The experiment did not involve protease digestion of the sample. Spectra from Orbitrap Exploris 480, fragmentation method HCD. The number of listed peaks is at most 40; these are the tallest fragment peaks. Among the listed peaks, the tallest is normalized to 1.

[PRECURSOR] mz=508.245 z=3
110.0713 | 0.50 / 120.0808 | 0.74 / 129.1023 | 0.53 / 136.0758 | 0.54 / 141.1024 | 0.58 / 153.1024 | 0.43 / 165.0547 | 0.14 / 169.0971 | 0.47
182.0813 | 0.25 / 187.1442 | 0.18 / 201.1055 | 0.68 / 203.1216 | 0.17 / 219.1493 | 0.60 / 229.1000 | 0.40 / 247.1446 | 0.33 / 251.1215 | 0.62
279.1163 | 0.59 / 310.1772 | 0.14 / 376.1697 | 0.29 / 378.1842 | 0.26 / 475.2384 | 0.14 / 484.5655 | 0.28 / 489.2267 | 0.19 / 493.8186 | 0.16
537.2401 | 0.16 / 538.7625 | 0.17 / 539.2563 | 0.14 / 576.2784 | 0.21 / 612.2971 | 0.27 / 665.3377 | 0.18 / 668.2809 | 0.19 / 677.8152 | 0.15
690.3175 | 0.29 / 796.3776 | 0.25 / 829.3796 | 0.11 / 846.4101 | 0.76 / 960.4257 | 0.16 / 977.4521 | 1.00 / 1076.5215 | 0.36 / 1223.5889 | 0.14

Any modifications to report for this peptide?
No, none.

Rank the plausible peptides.
APMFVMGVNHEKY (confidence 99%)

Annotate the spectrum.
- y1, 182.0813
- y2, 310.1772
- y4, 576.2784
- y5, 690.3175
- y7, 846.4101
- y8, 977.4521
- y8(2+), 489.2267
- y9, 1076.5215
- y9(2+), 538.7625
- y10, 1223.5889
- y10(2+), 612.2971
- y11(2+), 677.8152
- y12(3+), 484.5655
- b2, 169.0971
- y7-NH3, 829.3796
- y8-NH3, 960.4257
- a2, 141.1024
- internal PM-CO, 201.1055
- internal FV-CO, 219.1493
- internal PM, 229.1000
- internal FV, 247.1446
- internal MF-CO, 251.1215
- internal MF, 279.1163
- internal PMF, 376.1697
- internal MFV, 378.1842
- internal PMFV, 475.2384
- imm. H, 110.0713
- imm. F, 120.0808
- imm. Y, 136.0758